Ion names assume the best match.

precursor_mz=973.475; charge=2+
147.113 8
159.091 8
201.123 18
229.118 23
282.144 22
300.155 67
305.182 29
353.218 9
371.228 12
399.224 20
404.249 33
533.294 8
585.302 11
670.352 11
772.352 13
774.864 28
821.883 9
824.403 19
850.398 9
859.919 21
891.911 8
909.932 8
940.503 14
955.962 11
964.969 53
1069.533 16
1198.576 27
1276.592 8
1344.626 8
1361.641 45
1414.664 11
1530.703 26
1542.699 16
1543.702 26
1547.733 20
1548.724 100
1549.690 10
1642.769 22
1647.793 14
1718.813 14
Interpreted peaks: 147.113 = y1 +K, 305.182 = y3 +GT, 404.249 = y4 +V, 533.294 = y5 +E, 670.352 = y6 +H, 940.503 = y8 +NR, 1069.533 = y9 +E, 1198.576 = y10 +E, 1361.641 = y11 +Y, 1547.733 = y12 +W, 229.118 = b2 +EV, 300.155 = b3 +A, 399.224 = b4 +V, 585.302 = b5 +W, 1276.592 = b10, 1542.699 = b12 +HE, 1344.626 = y11-NH3, 1530.703 = y12-NH3, 282.144 = b3-H2O, 891.911 = b15-NH3++, 201.123 = a2, 371.228 = a4, 964.969 = precursor-NH3++, 159.091 = immonium W, 1543.702 = b12 isotope
Best hit: EVAVWYEENRHEVGTK
Probability correct: 0.99
PTMs: none; Monoisotopic mass: 1944.9330 Da; Backbone bonds with an ion: 12 of 15; Source protein: Biotin carboxylase (SMACR_09567, A0A8S8ZG96); Residues: 2206-2221; Species: Sordaria macrospora; Residues whose order the peaks leave open: E1-V2, N9-R10, G14-T15

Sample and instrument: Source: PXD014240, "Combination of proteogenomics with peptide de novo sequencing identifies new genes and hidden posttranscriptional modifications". The sample is from Sordaria macrospora. Proteolytic enzyme: trypsin.